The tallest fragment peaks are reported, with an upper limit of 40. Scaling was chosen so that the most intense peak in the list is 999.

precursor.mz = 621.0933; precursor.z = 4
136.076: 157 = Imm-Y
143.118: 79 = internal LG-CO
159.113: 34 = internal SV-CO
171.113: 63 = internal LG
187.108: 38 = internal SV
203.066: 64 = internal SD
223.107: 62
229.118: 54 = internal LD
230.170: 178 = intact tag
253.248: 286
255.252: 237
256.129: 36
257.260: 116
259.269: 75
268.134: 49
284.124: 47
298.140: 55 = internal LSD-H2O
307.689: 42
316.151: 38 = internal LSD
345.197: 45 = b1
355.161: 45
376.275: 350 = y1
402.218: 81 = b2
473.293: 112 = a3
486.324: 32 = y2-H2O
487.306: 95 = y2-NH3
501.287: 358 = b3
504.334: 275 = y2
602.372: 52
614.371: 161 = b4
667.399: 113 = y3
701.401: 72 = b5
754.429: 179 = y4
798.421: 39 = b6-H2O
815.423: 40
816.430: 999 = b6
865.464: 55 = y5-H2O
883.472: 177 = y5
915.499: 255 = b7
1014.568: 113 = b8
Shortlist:
1. [TMT6plex]-DGVLSDVVLGLDSVESYQK[TMT6plex] (confidence 0.99)
Modified residues: a TMT 6/10/11-plex tag on the N-terminus and a TMT 6/10/11-plex tag on K19
Calculated mass: 2480.3416 Da
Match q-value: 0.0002
Precursor neutral mass: 2480.344 Da
Stretches of unproven order: L9-V14

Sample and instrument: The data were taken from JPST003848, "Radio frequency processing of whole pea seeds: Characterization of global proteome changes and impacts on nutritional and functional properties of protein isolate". The sample under study is from Lathyrus oleraceus subsp. oleraceus. Conditions of this sample: material: seed protein isolate. Proteolysis: trypsin. Instrument: Q Exactive.